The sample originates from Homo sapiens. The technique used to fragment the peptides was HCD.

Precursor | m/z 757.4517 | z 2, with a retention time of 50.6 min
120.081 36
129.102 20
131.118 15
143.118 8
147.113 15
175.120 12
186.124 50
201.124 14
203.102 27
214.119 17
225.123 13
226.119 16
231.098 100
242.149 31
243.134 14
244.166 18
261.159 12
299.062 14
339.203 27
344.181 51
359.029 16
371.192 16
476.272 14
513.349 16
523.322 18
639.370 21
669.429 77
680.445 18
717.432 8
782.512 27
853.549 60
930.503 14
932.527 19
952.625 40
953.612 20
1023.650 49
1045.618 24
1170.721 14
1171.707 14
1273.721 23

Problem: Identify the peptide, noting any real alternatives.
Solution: TELFAVALPQLLAK
Reliability: confident

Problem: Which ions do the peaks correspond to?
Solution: 147.113 y1; 669.429 y6; 782.512 y7; 853.549 y8; 952.625 y9; 1023.650 y10; 1170.721 y11; 231.098 b2; 344.181 b3; 129.102 y1-H2O; 201.124 y2-NH3; 203.102 a2; 225.123 int. EL-H2O; 226.119 int. PQ; 242.149 int. QL; 243.134 int. EL; 261.159 int. LF; 339.203 int. LPQ; 523.322 int. PQLLA; 120.081 Imm-F

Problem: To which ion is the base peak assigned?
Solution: The peak at m/z 231.098 belongs to b2, i.e. the first 2 residues (TE), charge 1+.

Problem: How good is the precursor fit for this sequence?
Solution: Against the calculated m/z of 757.4531, the error is -1.8 ppm.

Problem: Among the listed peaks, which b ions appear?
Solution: b2 and b3.

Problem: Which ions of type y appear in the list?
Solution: y1, y6, y7, y8, y9, y10 and y11.